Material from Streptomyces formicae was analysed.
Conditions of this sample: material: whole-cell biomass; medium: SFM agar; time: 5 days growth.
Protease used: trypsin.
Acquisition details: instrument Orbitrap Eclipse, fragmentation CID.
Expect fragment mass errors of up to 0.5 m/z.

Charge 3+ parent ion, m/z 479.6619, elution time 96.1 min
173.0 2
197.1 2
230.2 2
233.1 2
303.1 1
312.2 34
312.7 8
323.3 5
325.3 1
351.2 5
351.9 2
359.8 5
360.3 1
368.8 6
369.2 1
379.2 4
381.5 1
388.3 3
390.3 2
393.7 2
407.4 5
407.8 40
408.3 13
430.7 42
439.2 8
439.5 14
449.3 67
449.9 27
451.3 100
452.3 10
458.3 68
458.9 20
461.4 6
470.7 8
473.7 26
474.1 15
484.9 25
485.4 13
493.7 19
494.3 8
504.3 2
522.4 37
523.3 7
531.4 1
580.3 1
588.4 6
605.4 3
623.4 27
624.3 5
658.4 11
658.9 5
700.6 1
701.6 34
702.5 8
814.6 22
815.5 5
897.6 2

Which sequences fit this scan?
[TMTpro]-LLGLITAK[TMTpro]
Match probability: 99%

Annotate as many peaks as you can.
y3^2 at 312.2, b4^2 at 351.2, y4-18^2 at 359.8, y4^2 at 368.8, a1 at 390.3, b5^2 at 407.8, b6-18^2 at 449.3, y1 at 451.3, y1 M+1 at 452.3, b6^2 at 458.3, precursor-18^3 at 473.7, b7-18^2 at 484.9, b7^2 at 493.7, y2 at 522.4, y2 M+1 at 523.3, b2 at 531.4, b3 at 588.4, y3-18 at 605.4, y3 at 623.4, y3 M+1 at 624.3, b4 at 701.6, b4 M+1 at 702.5, b5 at 814.6, b5 M+1 at 815.5

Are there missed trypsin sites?
Zero.

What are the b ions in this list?
b2, b3, b4, b5, b6 and b7.

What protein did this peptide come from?
Beta-lactamase (KY5_2906c, A0A291Q913), residues 181 to 188.

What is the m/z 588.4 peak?
That's b3 at m/z 588.4, in other words the first 3 residues (LLG), charge 1+.